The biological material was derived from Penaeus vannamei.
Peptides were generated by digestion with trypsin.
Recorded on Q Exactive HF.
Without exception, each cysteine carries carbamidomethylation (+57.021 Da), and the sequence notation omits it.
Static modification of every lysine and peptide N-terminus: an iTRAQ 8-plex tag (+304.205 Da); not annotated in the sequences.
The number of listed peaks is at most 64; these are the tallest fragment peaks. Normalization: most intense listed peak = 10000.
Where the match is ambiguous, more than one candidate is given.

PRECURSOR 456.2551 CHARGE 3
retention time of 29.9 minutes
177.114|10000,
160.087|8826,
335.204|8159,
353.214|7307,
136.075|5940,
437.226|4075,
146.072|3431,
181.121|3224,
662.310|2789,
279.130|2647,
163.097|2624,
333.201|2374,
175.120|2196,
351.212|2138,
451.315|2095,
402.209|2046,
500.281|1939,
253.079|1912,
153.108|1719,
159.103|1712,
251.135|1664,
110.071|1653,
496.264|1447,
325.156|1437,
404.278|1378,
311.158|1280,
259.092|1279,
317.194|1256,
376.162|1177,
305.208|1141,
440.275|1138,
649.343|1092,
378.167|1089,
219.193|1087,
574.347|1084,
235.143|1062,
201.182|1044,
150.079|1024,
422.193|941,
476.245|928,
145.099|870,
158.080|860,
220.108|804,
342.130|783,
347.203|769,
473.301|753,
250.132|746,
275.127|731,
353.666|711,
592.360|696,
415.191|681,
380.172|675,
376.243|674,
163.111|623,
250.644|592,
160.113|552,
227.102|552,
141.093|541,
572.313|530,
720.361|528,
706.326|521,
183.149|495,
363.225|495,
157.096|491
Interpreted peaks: 175.12: y1 | 347.20: y3 | 404.28: b1 | 473.30: b2-H2O | 476.25: y4 | 574.35: b3-H2O | 592.36: b3 | 662.31: y6
Best candidate: VSTLGEEATR, probability 90%
PTMs: only the fixed ones; Calculated mass: 1365.7407 Da; Explained intensity: 9%; Residues whose order the peaks leave open: S2-T3, G5-E6, A8-T9